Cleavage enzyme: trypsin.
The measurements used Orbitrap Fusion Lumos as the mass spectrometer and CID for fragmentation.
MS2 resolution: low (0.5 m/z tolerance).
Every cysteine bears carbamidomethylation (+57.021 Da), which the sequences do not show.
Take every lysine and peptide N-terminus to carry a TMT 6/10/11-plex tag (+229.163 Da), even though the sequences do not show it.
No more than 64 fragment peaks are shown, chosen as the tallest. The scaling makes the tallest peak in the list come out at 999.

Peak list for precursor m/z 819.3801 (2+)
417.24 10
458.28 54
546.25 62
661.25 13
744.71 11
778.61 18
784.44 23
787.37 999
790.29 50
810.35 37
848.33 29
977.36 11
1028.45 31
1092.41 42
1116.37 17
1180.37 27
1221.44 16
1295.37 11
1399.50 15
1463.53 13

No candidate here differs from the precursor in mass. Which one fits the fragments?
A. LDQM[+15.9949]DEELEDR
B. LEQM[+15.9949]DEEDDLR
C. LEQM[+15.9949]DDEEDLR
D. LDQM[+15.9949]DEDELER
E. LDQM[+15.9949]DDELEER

D, that is, LDQM[+15.9949]DEDELER.

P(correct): 99%
Peak identities: 417.24 y3 | 546.25 y4 | 661.25 y5 | 790.29 y6 | 1180.37 y9 | 458.28 b2 | 848.33 b5 | 977.36 b6 | 1092.41 b7 | 1221.44 b8 | 1463.53 b10 | 810.35 precursor-H2O++